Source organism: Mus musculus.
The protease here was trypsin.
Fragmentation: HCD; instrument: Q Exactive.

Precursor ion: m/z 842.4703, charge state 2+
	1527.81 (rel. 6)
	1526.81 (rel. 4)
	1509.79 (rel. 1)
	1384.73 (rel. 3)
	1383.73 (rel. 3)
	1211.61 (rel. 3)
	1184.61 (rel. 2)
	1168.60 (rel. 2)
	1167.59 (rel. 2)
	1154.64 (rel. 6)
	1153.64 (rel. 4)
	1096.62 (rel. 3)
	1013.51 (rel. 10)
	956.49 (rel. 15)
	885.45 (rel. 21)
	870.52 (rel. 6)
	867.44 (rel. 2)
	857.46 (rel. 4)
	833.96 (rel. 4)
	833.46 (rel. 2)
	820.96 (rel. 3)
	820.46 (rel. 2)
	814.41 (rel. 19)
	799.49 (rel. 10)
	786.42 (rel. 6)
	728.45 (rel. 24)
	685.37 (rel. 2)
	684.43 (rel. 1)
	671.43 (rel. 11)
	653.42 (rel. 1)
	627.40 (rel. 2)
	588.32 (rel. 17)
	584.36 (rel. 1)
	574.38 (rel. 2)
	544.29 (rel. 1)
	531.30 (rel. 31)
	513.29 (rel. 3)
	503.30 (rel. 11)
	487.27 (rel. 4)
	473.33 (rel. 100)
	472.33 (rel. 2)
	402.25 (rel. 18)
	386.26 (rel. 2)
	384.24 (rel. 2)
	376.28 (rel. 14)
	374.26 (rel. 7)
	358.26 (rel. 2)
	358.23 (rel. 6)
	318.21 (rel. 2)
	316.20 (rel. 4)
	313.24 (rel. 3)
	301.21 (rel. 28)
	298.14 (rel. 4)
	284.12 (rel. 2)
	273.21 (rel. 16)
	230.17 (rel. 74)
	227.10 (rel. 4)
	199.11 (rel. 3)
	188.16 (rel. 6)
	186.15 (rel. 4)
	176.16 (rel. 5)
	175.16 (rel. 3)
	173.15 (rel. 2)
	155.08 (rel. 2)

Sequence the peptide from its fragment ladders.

Precursor at m/z 842.4703 and 2+, hence neutral mass 1682.926 Da.

Here is the y series, read from the C-terminus and starting from water plus a proton (19.018):
y1 376.28: +357.26 = K(+229.16)
y2 473.33: +97.05 = P
y3 574.38: +101.05 = T
y4 671.43: +97.05 = P
y5 728.45: +57.02 = G
y6 799.49: +71.04 = A
y7 870.52: +71.03 = A
y9 1096.62: +226.10 = maybe E + P; order not shown
y10 1153.64: +57.02 = G
y12 1383.73: +230.09 = maybe E + T, or M + V; order not shown
Interval from the last y ion to the full peptide (MH+): 300.20 = A with the terminal +229.16

The b ions, taken from the N-terminus, build up from a proton (1.007):
b1 301.21: +300.20 = A with the terminal +229.16
b2 402.25: +101.04 = T
b3 531.30: +129.05 = E
b4 588.32: +57.02 = G
b5 685.37: +97.05 = P
b6 814.41: +129.04 = E
b7 885.45: +71.04 = A
b8 956.49: +71.04 = A
b9 1013.51: +57.02 = G
b11 1211.61: +198.10 = maybe P + T; order not shown
(MH+ - H2O) less the final b ion: 454.31 = maybe K(+229.16) + P; order not shown

The peptide comes out as [TMT6plex]-ATEGPEAAGPTPK[TMT6plex], calculated mass 1682.924 Da.

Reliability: almost certain, 99%
What each peak is:
m/z 473.33: y2
m/z 230.17: cleaved tag
m/z 531.30: b3
m/z 301.21: b1
m/z 728.45: y5
m/z 885.45: b7
m/z 814.41: b6
m/z 402.25: b2
m/z 588.32: b4
m/z 273.21: a1
m/z 956.49: b8
m/z 376.28: y1
m/z 671.43: y4
m/z 503.30: a3
m/z 799.49: y6
m/z 1013.51: b9
m/z 374.26: a2
m/z 870.52: y7
m/z 786.42: a6
m/z 833.96: parent-H2O 2+ isotope
m/z 298.14: PEA internal
m/z 857.46: a7
m/z 227.10: PE internal
m/z 1153.64: y10
m/z 1211.61: b11
m/z 1096.62: y9
m/z 513.29: b3-H2O
m/z 199.11: PT internal
m/z 1384.73: y12 isotope
m/z 1383.73: y12
m/z 384.24: b2-H2O
m/z 833.46: parent-H2O 2+
m/z 155.08: GP internal
m/z 358.26: y1-H2O
m/z 284.12: EGP internal
m/z 685.37: b5
m/z 867.44: b7-H2O
m/z 574.38: y3
m/z 653.42: y4-H2O